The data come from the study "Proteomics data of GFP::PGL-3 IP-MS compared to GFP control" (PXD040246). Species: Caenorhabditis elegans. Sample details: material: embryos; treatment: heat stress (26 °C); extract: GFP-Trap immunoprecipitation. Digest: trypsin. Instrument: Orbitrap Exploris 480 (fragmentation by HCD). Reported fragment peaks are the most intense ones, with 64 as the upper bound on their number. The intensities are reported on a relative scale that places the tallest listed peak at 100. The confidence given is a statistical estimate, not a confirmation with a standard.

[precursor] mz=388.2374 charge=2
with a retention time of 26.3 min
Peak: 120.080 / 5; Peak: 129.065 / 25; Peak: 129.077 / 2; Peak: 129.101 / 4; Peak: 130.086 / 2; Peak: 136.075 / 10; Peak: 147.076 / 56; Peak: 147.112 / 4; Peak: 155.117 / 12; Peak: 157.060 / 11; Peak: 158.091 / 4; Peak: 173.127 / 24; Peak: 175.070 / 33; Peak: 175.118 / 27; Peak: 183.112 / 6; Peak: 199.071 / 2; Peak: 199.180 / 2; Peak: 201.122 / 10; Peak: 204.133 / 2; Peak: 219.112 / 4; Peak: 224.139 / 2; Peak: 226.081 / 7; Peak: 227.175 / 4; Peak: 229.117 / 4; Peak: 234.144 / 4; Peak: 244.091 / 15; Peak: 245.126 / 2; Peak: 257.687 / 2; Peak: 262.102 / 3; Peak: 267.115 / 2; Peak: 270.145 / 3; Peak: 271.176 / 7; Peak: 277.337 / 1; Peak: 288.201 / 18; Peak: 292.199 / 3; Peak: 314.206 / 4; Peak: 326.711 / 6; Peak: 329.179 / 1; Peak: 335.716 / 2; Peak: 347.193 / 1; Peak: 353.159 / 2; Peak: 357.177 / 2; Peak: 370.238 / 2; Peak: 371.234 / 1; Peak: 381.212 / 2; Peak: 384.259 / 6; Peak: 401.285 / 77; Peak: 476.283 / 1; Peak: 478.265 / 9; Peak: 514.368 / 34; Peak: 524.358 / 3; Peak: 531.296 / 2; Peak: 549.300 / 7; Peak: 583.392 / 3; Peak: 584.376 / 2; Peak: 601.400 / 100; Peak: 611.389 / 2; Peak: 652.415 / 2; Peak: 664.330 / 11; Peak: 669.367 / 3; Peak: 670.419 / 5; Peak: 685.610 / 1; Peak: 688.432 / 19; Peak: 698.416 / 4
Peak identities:
y1+ +R 175.12
y2+ +L 288.20
y3+ +L 401.29
y4+ +I 514.37
y4++ 257.69
y5+ +S 601.40
y6+ +S 688.43
b2+ +SS 175.07
b3+ +S 262.10
y1-NH3+ 158.09
y2-NH3+ 271.18
y3-NH3+ 384.26
y5-H2O+ 583.39
y5-NH3+ 584.38
y5-H2O++ 292.20
y6-H2O+ 670.42
y6-H2O++ 335.72
b2-H2O+ 157.06
b3-H2O+ 244.09
b4-H2O+ 357.18
a2+ 147.08
int. SI-CO 173.13
int. SI-H2O 183.11
int. IL-CO 199.18
int. SI 201.12
int. IL 227.18
int. SIL 314.21
Candidates, best first:
1. SSSILLR: confident
PTMs: none; Molecular formula: C33H62N10O11; Monoisotopic mass: 774.4600 Da; Share of listed intensity explained: 75%; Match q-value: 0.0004; Observed mass: 774.460 Da; Stretches of unproven order: none